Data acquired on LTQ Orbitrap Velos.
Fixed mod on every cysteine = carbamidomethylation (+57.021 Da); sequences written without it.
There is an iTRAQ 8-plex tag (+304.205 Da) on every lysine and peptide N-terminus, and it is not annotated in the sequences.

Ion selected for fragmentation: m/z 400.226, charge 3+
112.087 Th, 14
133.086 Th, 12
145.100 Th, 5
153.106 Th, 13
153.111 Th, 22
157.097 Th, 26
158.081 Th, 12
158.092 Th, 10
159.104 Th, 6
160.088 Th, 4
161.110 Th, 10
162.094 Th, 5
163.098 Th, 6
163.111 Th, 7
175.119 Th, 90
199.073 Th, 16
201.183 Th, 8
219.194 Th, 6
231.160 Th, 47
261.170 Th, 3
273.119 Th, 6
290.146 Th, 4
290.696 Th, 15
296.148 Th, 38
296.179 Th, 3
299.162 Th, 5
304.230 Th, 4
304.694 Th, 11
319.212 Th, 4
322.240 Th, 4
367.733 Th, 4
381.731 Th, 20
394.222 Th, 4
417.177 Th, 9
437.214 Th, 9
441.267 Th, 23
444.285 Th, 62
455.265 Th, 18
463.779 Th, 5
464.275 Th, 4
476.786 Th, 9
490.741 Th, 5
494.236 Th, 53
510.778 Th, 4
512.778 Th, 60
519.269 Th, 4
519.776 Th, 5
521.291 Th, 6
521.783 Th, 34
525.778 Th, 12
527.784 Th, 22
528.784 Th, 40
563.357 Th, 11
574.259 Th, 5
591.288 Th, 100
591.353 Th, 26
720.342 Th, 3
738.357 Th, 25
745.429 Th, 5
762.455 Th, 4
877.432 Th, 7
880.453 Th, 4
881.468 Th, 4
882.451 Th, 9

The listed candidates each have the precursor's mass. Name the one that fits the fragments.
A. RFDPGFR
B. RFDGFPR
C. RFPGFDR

Option C. Matched b and y ions: 7 for A, 7 for B and 13 for C.

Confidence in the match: confident
Annotated peaks: {"112.087": "imm R-17", "158.092": "y1-17", "175.119": "y1", "231.160": "b1(2+)", "273.119": "y2-17", "290.146": "y2", "296.148": "y5(2+)", "296.179": "b2-17(2+)", "304.694": "b2(2+)", "381.731": "b4(2+)", "394.222": "precursor-18(3+)", "417.177": "int PGFD", "437.214": "y3", "455.265": "b5(2+)", "494.236": "y4", "512.778": "b6(2+)", "574.259": "y5-17", "591.288": "y5", "591.353": "b2-17", "720.342": "y6-18", "738.357": "y6", "745.429": "b4-17", "762.455": "b4"}